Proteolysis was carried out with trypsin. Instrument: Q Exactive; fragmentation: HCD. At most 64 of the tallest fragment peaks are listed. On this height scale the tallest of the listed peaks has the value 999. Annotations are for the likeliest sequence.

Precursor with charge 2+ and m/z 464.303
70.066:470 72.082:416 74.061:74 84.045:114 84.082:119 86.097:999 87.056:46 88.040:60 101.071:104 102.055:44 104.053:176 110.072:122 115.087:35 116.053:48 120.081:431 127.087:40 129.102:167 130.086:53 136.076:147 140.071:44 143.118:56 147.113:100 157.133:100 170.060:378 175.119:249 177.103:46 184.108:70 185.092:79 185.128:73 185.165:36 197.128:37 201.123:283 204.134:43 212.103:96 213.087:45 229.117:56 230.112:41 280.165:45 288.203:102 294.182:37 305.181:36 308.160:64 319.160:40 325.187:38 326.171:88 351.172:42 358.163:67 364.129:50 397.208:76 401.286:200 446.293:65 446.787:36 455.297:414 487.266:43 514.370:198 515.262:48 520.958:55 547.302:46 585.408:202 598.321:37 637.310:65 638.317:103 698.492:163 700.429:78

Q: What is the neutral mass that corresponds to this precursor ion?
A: Mass (neutral) 926.591 Da, computed as (m/z − 1.00728) × 2.

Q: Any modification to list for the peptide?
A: Nope.

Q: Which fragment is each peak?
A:
175.119: y1
288.203: y2
401.286: y3
514.370: y4
585.408: y5
698.492: y6
230.112: b2
212.103: b2-H2O
213.087: b2-NH3
325.187: b3-H2O
326.171: b3-NH3
397.208: b4-NH3
101.071: a1
455.297: p-H2O++
74.061: immonium T
84.045: immonium Q-NH3
86.097: immonium L/I

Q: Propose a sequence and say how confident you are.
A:
1) QTLAILLR (99%)